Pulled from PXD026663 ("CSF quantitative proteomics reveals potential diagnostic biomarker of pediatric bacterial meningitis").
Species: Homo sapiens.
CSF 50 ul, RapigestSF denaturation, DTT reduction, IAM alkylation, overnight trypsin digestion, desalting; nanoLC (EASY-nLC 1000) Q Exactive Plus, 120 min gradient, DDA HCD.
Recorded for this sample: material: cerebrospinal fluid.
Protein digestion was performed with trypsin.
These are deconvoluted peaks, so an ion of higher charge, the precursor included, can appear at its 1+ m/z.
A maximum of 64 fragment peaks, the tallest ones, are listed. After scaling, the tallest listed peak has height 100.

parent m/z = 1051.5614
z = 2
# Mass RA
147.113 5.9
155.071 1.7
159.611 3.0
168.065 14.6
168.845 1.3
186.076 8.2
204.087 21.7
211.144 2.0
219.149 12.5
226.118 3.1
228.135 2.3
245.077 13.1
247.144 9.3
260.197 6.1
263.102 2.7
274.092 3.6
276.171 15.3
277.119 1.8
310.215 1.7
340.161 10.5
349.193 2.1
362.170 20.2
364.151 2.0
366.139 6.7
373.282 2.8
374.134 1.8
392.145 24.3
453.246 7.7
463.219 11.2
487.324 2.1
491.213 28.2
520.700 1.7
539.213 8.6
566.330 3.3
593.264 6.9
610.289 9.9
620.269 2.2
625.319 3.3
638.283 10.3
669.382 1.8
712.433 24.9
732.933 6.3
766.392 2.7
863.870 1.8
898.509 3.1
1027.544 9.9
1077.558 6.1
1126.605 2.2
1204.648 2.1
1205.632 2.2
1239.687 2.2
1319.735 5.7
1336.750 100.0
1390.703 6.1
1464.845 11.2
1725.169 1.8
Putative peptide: VFDEFKPLVEE(cam)PQNLIK
Estimated probability: 80%
Other possibilities: VFDEFKPLVE(cam)EPQNLIK (confidence 10%)
Too few site-determining ions to place the modification firmly.
From protein: Albumin (ALB, P02768); Location: 397-413; Precursor neutral mass: 2101.108 Da
Peaks accounted for (best match):
* 147.11 = y1
* 211.14 = internal PL
* 219.15 = a2
* 226.12 = internal PQ
* 228.14 = internal NL
* 245.08 = internal DE
* 247.14 = b2
* 260.20 = y2
* 263.10 = internal FD
* 276.17 = internal FK
* 277.12 = internal EF
* 310.22 = internal PLV
* 340.16 = internal PQN
* 362.17 = b3
* 373.28 = y3
* 374.13 = internal FDE-H2O
* 392.15 = internal FDE
* 453.25 = internal PQNL
* 463.22 = a4
* 487.32 = y4
* 491.21 = b4
* 539.21 = internal FDEF
* 566.33 = internal PQNLI
* 610.29 = a5
* 620.27 = b5-H2O
* 625.32 = internal PLVEE(cam)
* 638.28 = b5
* 712.43 = y6
* 732.93 = y12²⁺
* 898.51 = y7
* 1027.54 = y8
* 1126.61 = y9
* 1239.69 = y10
* 1319.74 = y11-NH3
* 1336.75 = y11
* 1390.70 = b11
* 1464.85 = y12